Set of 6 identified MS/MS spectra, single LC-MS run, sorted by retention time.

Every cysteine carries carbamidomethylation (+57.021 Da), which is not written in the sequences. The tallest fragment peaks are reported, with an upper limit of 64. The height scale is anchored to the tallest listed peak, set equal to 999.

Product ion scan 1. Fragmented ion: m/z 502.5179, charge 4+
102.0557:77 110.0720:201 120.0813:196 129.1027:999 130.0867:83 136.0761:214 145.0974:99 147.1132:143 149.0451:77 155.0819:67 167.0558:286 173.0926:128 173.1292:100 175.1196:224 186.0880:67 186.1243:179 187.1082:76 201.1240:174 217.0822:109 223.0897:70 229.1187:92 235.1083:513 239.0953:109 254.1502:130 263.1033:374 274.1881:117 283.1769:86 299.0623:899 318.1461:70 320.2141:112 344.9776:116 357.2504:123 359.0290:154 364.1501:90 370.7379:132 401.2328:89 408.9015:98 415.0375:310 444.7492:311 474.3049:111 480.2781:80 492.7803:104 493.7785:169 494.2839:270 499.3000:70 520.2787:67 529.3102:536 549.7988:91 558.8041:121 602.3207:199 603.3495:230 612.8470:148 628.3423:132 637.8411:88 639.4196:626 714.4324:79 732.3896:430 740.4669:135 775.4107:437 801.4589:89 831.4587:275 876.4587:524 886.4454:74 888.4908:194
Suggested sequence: VKEYVNASEVSSGKPVSAR [99%]
Calculated mass: 2006.0433 Da; Precursor mass error: -0.4 ppm; Protein match: Zinc finger protein 185 (ZNF185, O15231); Protein's organism: Homo sapiens
Explained peaks:
102.0557 77 Imm-E
110.0720 201 unknown
120.0813 196 unknown
129.1027 999 unknown
130.0867 83 unknown
136.0761 214 Imm-Y
145.0974 99 unknown
147.1132 143 unknown
149.0451 77 unknown
155.0819 67 unknown
167.0558 286 unknown
173.0926 128 unknown
173.1292 100 unknown
175.1196 224 y1
186.0880 67 unknown
186.1243 179 unknown
187.1082 76 unknown
201.1240 174 unknown
217.0822 109 unknown
223.0897 70 unknown
229.1187 92 unknown
235.1083 513 unknown
239.0953 109 unknown
254.1502 130 unknown
263.1033 374 unknown
274.1881 117 unknown
283.1769 86 int(GKP)
299.0623 899 unknown
318.1461 70 unknown
320.2141 112 unknown
344.9776 116 unknown
357.2504 123 unknown
359.0290 154 unknown
364.1501 90 unknown
370.7379 132 unknown
401.2328 89 y8^2
408.9015 98 unknown
415.0375 310 unknown
444.7492 311 y9^2
474.3049 111 unknown
480.2781 80 unknown
492.7803 104 unknown
493.7785 169 unknown
494.2839 270 y10^2
499.3000 70 unknown
520.2787 67 b4
529.3102 536 y5
549.7988 91 y11-18^2
558.8041 121 y11^2
602.3207 199 y12^2
603.3495 230 unknown
612.8470 148 unknown
628.3423 132 unknown
637.8411 88 y13^2
639.4196 626 unknown
714.4324 79 y7
732.3896 430 unknown
740.4669 135 unknown
775.4107 437 unknown
801.4589 89 y8
831.4587 275 unknown
876.4587 524 unknown
886.4454 74 unknown
888.4908 194 y9

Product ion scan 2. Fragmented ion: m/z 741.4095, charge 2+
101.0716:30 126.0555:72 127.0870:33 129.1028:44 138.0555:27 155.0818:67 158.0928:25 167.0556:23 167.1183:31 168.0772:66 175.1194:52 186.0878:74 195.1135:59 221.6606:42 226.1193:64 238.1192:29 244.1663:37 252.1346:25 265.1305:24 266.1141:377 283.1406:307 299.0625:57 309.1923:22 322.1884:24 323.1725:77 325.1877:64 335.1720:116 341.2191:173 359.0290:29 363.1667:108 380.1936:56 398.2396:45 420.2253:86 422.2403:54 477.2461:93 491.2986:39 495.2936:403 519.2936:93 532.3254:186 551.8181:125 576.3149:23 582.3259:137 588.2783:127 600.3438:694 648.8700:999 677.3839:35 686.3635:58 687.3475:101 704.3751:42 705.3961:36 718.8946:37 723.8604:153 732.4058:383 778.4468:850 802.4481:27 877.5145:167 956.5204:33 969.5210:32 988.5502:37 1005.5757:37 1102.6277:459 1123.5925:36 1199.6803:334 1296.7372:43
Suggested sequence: QGPPPQVPVSPGPPK [99%]
Calculated mass: 1480.8038 Da; Precursor mass error: +0.4 ppm; Protein match: Endoplasmic reticulum junction formation protein lunapark (LNPK, Q9C0E8); Protein's organism: Homo sapiens
Explained peaks:
101.0716 30 a1
126.0555 72 unknown
127.0870 33 int(GP-28)
129.1028 44 y1-18
138.0555 27 unknown
155.0818 67 int(GP)
158.0928 25 a2
167.0556 23 unknown
167.1183 31 int(PP-28)
168.0772 66 b2-18
175.1194 52 unknown
186.0878 74 b2
195.1135 59 int(PP)
221.6606 42 unknown
226.1193 64 int(PQ)
238.1192 29 unknown
244.1663 37 y2
252.1346 25 int(GPP)
265.1305 24 b3-18
266.1141 377 b3-17
283.1406 307 b3
299.0625 57 unknown
309.1923 22 unknown
322.1884 24 unknown
323.1725 77 int(PPQ)
325.1877 64 int(PQV)
335.1720 116 unknown
341.2191 173 y3
359.0290 29 unknown
363.1667 108 b4-17
380.1936 56 b4
398.2396 45 y4
420.2253 86 int(PPPQ)
422.2403 54 int(PPQV)
477.2461 93 b5
491.2986 39 unknown
495.2936 403 y5
519.2936 93 int(PPPQV)
532.3254 186 unknown
551.8181 125 y11^2
576.3149 23 unknown
582.3259 137 y6
588.2783 127 b6-17
600.3438 694 y12^2
648.8700 999 y13^2
677.3839 35 y14^2
686.3635 58 b7-18
687.3475 101 b7-17
704.3751 42 b7
705.3961 36 unknown
718.8946 37 unknown
723.8604 153 unknown
732.4058 383 p-18^2
778.4468 850 y8
802.4481 27 unknown
877.5145 167 y9
956.5204 33 unknown
969.5210 32 b10-18
988.5502 37 y10-17
1005.5757 37 y10
1102.6277 459 y11
1123.5925 36 b12-18
1199.6803 334 y12
1296.7372 43 y13

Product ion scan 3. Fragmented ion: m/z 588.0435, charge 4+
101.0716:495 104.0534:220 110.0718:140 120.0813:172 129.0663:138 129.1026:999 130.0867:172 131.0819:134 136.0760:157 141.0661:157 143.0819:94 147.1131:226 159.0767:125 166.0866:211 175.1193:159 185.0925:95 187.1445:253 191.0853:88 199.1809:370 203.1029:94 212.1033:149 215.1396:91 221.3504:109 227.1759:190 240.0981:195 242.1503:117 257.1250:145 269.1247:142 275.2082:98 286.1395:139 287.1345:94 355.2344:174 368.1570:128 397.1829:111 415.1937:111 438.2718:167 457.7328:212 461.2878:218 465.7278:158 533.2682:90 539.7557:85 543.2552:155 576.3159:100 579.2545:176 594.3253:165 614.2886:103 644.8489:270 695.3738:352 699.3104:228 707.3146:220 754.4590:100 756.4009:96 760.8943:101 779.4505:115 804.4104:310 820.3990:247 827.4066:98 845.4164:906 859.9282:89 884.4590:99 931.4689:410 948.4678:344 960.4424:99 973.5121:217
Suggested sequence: GTQQQAQSMTTTIKPGDDWKK [99%]
Calculated mass: 2348.1431 Da; Precursor mass error: +0.8 ppm; Protein match: Probable ATP-dependent RNA helicase DDX6 (DDX6, P26196); Protein's organism: Homo sapiens
Explained peaks:
101.0716 495 Imm-Q
104.0534 220 Imm-M
110.0718 140 unknown
120.0813 172 unknown
129.0663 138 unknown
129.1026 999 y1-18
130.0867 172 y1-17
131.0819 134 a2
136.0760 157 unknown
141.0661 157 b2-18
143.0819 94 unknown
147.1131 226 y1
159.0767 125 b2
166.0866 211 unknown
175.1193 159 unknown
185.0925 95 unknown
187.1445 253 unknown
191.0853 88 unknown
199.1809 370 unknown
203.1029 94 unknown
212.1033 149 unknown
215.1396 91 unknown
221.3504 109 unknown
227.1759 190 unknown
240.0981 195 unknown
242.1503 117 unknown
257.1250 145 unknown
269.1247 142 b3-18
275.2082 98 y2
286.1395 139 unknown
287.1345 94 b3
355.2344 174 unknown
368.1570 128 unknown
397.1829 111 b4-18
415.1937 111 b4
438.2718 167 unknown
457.7328 212 unknown
461.2878 218 y3
465.7278 158 unknown
533.2682 90 unknown
539.7557 85 unknown
543.2552 155 b5
576.3159 100 y4
579.2545 176 unknown
594.3253 165 y10^2
614.2886 103 b6
644.8489 270 y11^2
695.3738 352 y12^2
699.3104 228 int(PGDDWK)
707.3146 220 unknown
754.4590 100 unknown
756.4009 96 unknown
760.8943 101 y13^2
779.4505 115 unknown
804.4104 310 y14^2
820.3990 247 unknown
827.4066 98 y7-18
845.4164 906 y7
859.9282 89 y15-17^2
884.4590 99 unknown
931.4689 410 unknown
948.4678 344 unknown
960.4424 99 unknown
973.5121 217 y8

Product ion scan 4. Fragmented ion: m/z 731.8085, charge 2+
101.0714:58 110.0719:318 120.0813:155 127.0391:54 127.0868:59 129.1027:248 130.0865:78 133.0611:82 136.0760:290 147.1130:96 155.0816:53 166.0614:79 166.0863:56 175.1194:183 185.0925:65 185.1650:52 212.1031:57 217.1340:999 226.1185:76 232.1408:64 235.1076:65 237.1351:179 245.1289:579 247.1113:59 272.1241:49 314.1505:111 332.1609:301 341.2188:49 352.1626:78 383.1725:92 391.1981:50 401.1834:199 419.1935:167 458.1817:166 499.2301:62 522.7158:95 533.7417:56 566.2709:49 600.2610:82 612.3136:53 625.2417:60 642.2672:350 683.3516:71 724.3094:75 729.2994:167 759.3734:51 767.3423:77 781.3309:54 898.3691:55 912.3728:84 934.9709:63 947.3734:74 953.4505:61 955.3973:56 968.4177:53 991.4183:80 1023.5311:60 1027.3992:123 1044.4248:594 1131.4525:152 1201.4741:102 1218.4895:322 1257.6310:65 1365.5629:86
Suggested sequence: PFSSPSMSPSHGMN [99%]
Calculated mass: 1461.6017 Da; Precursor mass error: +0.5 ppm; Protein match: Ran-binding protein 9 (RANBP9, Q96S59); Protein's organism: Homo sapiens
Explained peaks:
101.0714 58 unknown
110.0719 318 Imm-H
120.0813 155 Imm-F
127.0391 54 unknown
127.0868 59 unknown
129.1027 248 unknown
130.0865 78 unknown
133.0611 82 y1
136.0760 290 unknown
147.1130 96 unknown
155.0816 53 unknown
166.0614 79 unknown
166.0863 56 unknown
175.1194 183 unknown
185.0925 65 int(SP)
185.1650 52 unknown
212.1031 57 unknown
217.1340 999 a2
226.1185 76 unknown
232.1408 64 unknown
235.1076 65 int(FS)
237.1351 179 unknown
245.1289 579 b2
247.1113 59 unknown
272.1241 49 int(SSP)
314.1505 111 b3-18
332.1609 301 b3
341.2188 49 unknown
352.1626 78 unknown
383.1725 92 unknown
391.1981 50 a4
401.1834 199 b4-18
419.1935 167 b4
458.1817 166 y4
499.2301 62 unknown
522.7158 95 y10^2
533.7417 56 unknown
566.2709 49 unknown
600.2610 82 b12^2
612.3136 53 unknown
625.2417 60 y6-17
642.2672 350 y6
683.3516 71 unknown
724.3094 75 unknown
729.2994 167 y7
759.3734 51 unknown
767.3423 77 unknown
781.3309 54 unknown
898.3691 55 unknown
912.3728 84 unknown
934.9709 63 unknown
947.3734 74 y9
953.4505 61 unknown
955.3973 56 unknown
968.4177 53 unknown
991.4183 80 unknown
1023.5311 60 unknown
1027.3992 123 y10-17
1044.4248 594 y10
1131.4525 152 y11
1201.4741 102 unknown
1218.4895 322 y12
1257.6310 65 unknown
1365.5629 86 y13

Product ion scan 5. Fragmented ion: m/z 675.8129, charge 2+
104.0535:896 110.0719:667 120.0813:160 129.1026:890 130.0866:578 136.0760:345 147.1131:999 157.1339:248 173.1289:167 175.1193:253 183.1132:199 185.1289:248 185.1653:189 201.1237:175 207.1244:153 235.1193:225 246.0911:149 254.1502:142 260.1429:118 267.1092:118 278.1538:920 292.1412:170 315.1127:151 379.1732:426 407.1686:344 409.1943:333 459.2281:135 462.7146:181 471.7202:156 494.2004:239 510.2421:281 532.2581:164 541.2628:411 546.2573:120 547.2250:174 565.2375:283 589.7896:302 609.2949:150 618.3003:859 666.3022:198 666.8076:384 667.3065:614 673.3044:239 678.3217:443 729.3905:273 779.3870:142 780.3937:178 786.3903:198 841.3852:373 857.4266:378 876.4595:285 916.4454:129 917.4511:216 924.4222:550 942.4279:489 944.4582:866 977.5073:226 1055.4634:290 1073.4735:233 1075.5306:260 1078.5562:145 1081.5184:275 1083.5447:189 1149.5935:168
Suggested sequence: DGPHSALYTMMK [99%]
Calculated mass: 1349.6108 Da; Precursor mass error: +0.3 ppm
Explained peaks:
104.0535 896 Imm-M
110.0719 667 Imm-H
120.0813 160 unknown
129.1026 890 y1-18
130.0866 578 y1-17
136.0760 345 Imm-Y
147.1131 999 y1
157.1339 248 int(AL-28)
173.1289 167 unknown
175.1193 253 unknown
183.1132 199 unknown
185.1289 248 int(AL)
185.1653 189 unknown
201.1237 175 unknown
207.1244 153 int(PH-28)
235.1193 225 int(PH)
246.0911 149 unknown
254.1502 142 unknown
260.1429 118 y2-18
267.1092 118 unknown
278.1538 920 y2
292.1412 170 int(GPH)
315.1127 151 unknown
379.1732 426 a4
407.1686 344 b4
409.1943 333 y3
459.2281 135 unknown
462.7146 181 b9-18^2
471.7202 156 b9^2
494.2004 239 b5
510.2421 281 y4
532.2581 164 y9-18^2
541.2628 411 y9^2
546.2573 120 unknown
547.2250 174 b6-18
565.2375 283 b6
589.7896 302 y10^2
609.2949 150 y11-18^2
618.3003 859 y11^2
666.3022 198 unknown
666.8076 384 p-18^2
667.3065 614 p-17^2
673.3044 239 y5
678.3217 443 b7
729.3905 273 unknown
779.3870 142 unknown
780.3937 178 unknown
786.3903 198 y6
841.3852 373 b8
857.4266 378 y7
876.4595 285 unknown
916.4454 129 unknown
917.4511 216 unknown
924.4222 550 b9-18
942.4279 489 b9
944.4582 866 y8
977.5073 226 unknown
1055.4634 290 b10-18
1073.4735 233 b10
1075.5306 260 unknown
1078.5562 145 unknown
1081.5184 275 y9
1083.5447 189 unknown
1149.5935 168 unknown

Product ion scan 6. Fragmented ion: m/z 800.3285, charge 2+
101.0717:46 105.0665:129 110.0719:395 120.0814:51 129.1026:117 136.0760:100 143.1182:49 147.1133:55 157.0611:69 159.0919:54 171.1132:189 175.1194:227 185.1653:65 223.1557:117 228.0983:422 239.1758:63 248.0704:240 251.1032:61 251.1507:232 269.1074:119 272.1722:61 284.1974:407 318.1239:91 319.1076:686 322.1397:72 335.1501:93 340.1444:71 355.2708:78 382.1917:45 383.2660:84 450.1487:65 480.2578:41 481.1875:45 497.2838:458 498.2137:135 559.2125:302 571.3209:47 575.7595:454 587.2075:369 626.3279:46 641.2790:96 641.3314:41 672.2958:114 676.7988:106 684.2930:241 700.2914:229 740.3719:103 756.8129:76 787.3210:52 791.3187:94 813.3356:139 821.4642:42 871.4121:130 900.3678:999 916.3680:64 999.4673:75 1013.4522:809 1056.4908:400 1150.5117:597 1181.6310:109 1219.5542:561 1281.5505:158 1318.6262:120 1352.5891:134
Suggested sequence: SCAMHLSEWYCR [99%]
Calculated mass: 1598.6428 Da; Precursor mass error: -0.2 ppm; Protein match: Large ribosomal subunit protein mL39 (MRPL39, Q9NYK5); Protein's organism: Homo sapiens
Explained peaks:
101.0717 46 unknown
105.0665 129 unknown
110.0719 395 Imm-H
120.0814 51 unknown
129.1026 117 unknown
136.0760 100 Imm-Y
143.1182 49 unknown
147.1133 55 unknown
157.0611 69 unknown
159.0919 54 Imm-W
171.1132 189 unknown
175.1194 227 y1
185.1653 65 unknown
223.1557 117 int(HL-28)
228.0983 422 unknown
239.1758 63 unknown
248.0704 240 b2
251.1032 61 unknown
251.1507 232 int(HL)
269.1074 119 int(MH)
272.1722 61 unknown
284.1974 407 unknown
318.1239 91 y2-17
319.1076 686 b3
322.1397 72 unknown
335.1501 93 y2
340.1444 71 int(AMH)
355.2708 78 unknown
382.1917 45 int(MHL)
383.2660 84 unknown
450.1487 65 b4
480.2578 41 unknown
481.1875 45 y3-17
497.2838 458 unknown
498.2137 135 y3
559.2125 302 a5
571.3209 47 unknown
575.7595 454 y8^2
587.2075 369 b5
626.3279 46 unknown
641.2790 96 y9^2
641.3314 41 unknown
672.2958 114 a6
676.7988 106 y10^2
684.2930 241 y4
700.2914 229 b6
740.3719 103 unknown
756.8129 76 y11^2
787.3210 52 b7
791.3187 94 p-18^2
813.3356 139 y5
821.4642 42 unknown
871.4121 130 unknown
900.3678 999 y6
916.3680 64 b8
999.4673 75 unknown
1013.4522 809 y7
1056.4908 400 unknown
1150.5117 597 y8
1181.6310 109 unknown
1219.5542 561 unknown
1281.5505 158 y9
1318.6262 120 unknown
1352.5891 134 y10

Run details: In terms of species, the sample is from Homo sapiens. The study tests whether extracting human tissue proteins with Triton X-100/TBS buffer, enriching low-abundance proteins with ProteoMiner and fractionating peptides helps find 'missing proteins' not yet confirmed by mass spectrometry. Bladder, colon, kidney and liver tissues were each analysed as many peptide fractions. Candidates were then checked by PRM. Sample conditions: material: bladder tissue; method: LC-MS/MS, Q Exactive HF. Fragmentation: HCD.